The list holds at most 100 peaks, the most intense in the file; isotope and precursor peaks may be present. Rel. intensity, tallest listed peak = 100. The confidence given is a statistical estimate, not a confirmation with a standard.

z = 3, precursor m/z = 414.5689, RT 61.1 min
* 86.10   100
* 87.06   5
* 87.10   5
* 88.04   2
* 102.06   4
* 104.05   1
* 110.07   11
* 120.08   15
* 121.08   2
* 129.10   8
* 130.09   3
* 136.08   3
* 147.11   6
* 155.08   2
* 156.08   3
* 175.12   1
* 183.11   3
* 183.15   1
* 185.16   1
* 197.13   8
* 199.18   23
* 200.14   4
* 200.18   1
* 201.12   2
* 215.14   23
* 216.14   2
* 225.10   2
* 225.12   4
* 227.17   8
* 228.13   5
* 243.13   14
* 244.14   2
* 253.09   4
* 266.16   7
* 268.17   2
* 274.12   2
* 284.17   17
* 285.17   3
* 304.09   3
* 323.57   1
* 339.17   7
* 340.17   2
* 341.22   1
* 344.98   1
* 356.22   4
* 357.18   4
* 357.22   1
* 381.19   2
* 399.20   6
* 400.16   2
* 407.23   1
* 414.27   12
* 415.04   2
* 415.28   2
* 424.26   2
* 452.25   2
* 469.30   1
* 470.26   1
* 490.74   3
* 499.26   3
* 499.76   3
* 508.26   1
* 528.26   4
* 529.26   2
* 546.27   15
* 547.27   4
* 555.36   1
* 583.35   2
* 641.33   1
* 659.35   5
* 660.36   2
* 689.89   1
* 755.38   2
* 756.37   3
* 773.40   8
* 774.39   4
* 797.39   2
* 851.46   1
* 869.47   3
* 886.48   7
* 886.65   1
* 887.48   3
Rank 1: LLELNIFDHK (almost certain)
Elemental formula: C58H92N14O16
Calculated monoisotopic mass: 1240.6816 Da
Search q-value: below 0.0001
Neutral mass: 1240.685 Da
Residues whose order the peaks leave open: none
Fragment annotation:
86.10: imm(L/I)
87.06: imm(N)
87.10: imm(L/I) M+1
88.04: imm(D)
102.06: imm(E)
110.07: imm(H)
120.08: imm(F)
121.08: imm(F) M+1
129.10: y_1-H2O
130.09: y_1-NH3
147.11: y_1
199.18: a_2
200.14: internal LN-CO
200.18: a_2 M+1
215.14: internal LE-CO
216.14: internal LE-CO M+1
225.10: internal DH-CO
225.12: internal LE-H2O
227.17: b_2
228.13: internal LN
243.13: internal LE
244.14: internal LE M+1
253.09: internal DH
266.16: y_2-H2O
284.17: y_2
285.17: y_2 M+1
339.17: internal ELN-H2O
340.17: internal ELN-H2O M+1
341.22: internal LNI
356.22: b_3
357.18: internal ELN
357.22: b_3 M+1
381.19: y_3-H2O
399.20: y_3
469.30: b_4
499.26: y_8-H2O 2+
499.76: y_8-H2O 2+ M+1
528.26: y_4-H2O
529.26: y_4-H2O M+1
546.27: y_4
547.27: y_4 M+1
583.35: b_5
641.33: y_5-H2O
659.35: y_5
660.36: y_5 M+1
755.38: y_6-H2O
756.37: y_6-NH3
773.40: y_6
774.39: y_6 M+1
886.48: y_7

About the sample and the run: The sample was sourced from Maribacter sp. MAR_2009_72. Sample conditions: strain: MAR_2009_72 (DSM 29384); material: cells; medium: HaHa_100V with 0.3 g/L casamino acids; treatment: galactose; dose: 2 g/L; time: harvest at OD600 0.25. Cleavage enzyme: trypsin. Run on Q Exactive HF, fragmented with HCD.